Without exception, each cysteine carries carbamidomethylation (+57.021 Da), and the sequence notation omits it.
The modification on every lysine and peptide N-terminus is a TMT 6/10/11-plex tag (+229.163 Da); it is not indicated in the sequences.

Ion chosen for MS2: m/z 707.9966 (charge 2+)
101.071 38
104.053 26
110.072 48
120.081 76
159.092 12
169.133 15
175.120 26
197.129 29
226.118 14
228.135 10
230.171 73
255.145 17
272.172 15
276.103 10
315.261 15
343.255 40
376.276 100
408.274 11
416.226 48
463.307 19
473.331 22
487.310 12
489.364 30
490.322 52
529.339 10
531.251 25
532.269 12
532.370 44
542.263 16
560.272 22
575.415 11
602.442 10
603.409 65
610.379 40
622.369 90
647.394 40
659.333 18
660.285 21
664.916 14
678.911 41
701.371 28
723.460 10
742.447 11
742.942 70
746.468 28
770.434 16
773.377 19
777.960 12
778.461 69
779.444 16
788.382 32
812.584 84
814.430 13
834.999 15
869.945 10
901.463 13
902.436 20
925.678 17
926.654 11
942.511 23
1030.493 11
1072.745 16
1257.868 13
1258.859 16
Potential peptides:
* LFLPLILK (prob. 0.95)
Mods: only the fixed ones; Precursor error: +4.1 ppm; Intensity explained: 33%; Residues whose order the peaks leave open: P4-L5
Peaks accounted for: 120.081 = imm. F, 230.171 = intact tag, 315.261 = a1, 343.255 = b1, 376.276 = y1, 489.364 = y2, 490.322 = b2, 575.415 = a3, 602.442 = y3, 603.409 = b3, 812.584 = y5, 925.678 = y6, 1072.745 = y7

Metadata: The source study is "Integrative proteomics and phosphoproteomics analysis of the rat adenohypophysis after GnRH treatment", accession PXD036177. Species: Rattus norvegicus. Conditions of this sample: material: adenohypophysis; multiplexed conditions: negative control and GnRH (gonadorelin) treated. Cleavage enzyme: trypsin. Recorded with HCD fragmentation (instrument: Q Exactive HF).